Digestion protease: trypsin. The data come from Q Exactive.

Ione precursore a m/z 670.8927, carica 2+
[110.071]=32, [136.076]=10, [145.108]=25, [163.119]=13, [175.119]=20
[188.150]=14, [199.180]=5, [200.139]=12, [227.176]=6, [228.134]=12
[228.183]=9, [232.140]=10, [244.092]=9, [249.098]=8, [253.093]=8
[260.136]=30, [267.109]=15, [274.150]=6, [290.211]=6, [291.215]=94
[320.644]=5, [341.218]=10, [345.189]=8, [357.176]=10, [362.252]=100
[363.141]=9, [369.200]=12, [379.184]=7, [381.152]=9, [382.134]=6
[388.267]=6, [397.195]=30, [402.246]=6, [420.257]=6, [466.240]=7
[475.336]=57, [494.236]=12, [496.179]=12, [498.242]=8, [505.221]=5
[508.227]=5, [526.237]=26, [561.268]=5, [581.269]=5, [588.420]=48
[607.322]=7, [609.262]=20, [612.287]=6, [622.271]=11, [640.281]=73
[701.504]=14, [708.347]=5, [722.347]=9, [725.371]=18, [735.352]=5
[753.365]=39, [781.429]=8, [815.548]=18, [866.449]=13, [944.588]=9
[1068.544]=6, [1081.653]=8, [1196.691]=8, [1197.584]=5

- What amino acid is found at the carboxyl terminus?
  Lysine, K.

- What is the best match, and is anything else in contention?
  [iTRAQ4plex]-DHENIIIAK[iTRAQ4plex]
Est. probability: 0.99

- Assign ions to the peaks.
  - imm H, 110.071
- cleaved tag, 145.108
- internal-II-CO, 199.180
- internal-NI-CO, 200.139
- internal-II, 227.176
- internal-NI, 228.134
- a1, 232.140
- internal-EN, 244.092
- internal-HE-H2O, 249.098
- b1, 260.136
- internal-HE, 267.109
- y1, 291.215
- b4(2+), 320.644
- internal-NII, 341.218
- internal-ENI, 357.176
- y2, 362.252
- internal-HEN-H2O, 363.141
- a2, 369.200
- b2-H2O, 379.184
- internal-HEN, 381.152
- b2, 397.195
- y3, 475.336
- internal-HENI, 494.236
- a3, 498.242
- b3-H2O, 508.227
- b3, 526.237
- y4, 588.420
- a4, 612.287
- b4-H2O, 622.271
- b4, 640.281
- y5, 701.504
- a5, 725.371
- b5-H2O, 735.352
- b5, 753.365
- y6, 815.548
- b6, 866.449
- y7, 944.588
- y8, 1081.653

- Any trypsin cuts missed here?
  Missed cleavages: none.